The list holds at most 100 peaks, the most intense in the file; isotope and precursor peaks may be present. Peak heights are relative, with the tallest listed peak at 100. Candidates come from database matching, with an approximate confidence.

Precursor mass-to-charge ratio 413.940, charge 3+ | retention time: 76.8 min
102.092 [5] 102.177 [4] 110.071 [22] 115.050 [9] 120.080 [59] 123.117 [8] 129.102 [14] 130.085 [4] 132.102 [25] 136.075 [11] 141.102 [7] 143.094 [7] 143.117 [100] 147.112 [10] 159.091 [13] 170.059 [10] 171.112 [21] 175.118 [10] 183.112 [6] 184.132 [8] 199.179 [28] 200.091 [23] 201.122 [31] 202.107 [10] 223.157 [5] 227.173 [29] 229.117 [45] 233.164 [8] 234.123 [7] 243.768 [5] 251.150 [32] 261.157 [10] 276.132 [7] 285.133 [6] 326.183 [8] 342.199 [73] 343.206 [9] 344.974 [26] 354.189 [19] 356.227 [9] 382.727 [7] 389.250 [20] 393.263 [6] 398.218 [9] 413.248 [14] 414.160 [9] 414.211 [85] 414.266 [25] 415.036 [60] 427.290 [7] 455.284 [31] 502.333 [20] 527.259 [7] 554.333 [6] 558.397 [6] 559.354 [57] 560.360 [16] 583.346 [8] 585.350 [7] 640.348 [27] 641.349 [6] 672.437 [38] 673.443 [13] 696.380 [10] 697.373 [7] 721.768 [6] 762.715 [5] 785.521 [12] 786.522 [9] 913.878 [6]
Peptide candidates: {"IDLLILGLK[+114.0429]K": "very strong, 99%"}
Chemical formula: C58H106N14O15; Calculated mass: 1238.7962 Da; Matched intensity: 33%; Cleavages seen: 8 of 9; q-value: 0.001; Observed mass: 1238.798 Da
Labelled peaks:
y1-H2O	129.102
y1-NH3	130.085
y1	147.112
a2	201.122
b2	229.117
b3	342.199
b3 isotope	343.206
y2	389.250
y6^2+	393.263
internal GLK[+114.0429]	413.248
a4	427.290
b4	455.284
y3	502.333
y4	559.354
y4 isotope	560.360
y5	672.437
y5 isotope	673.443
y6	785.521
y6 isotope	786.522

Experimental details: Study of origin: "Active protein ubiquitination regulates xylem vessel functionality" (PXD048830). The specimen is from Arabidopsis thaliana. Arabidopsis seedlings carrying inducible VND7-VP16-GR, vector control, and seiv6 or seiv9 suppressor mutants were treated with dexamethasone or DMSO for 6 h. Ubiquitinated peptides were enriched and profiled to see how VND7 induction changes ubiquitination and how seiv mutations disturb it. The sample: material: seedling; treatment: dexamethasone (DEX); dose: 10 uM; time: 6 h; medium: Murashige and Skoog medium; extract: ubiquitin remnant (K-ε-GG) peptide immunoprecipitation. The proteins underwent trypsin digestion. Note that the data were acquired on Q Exactive Plus with HCD fragmentation.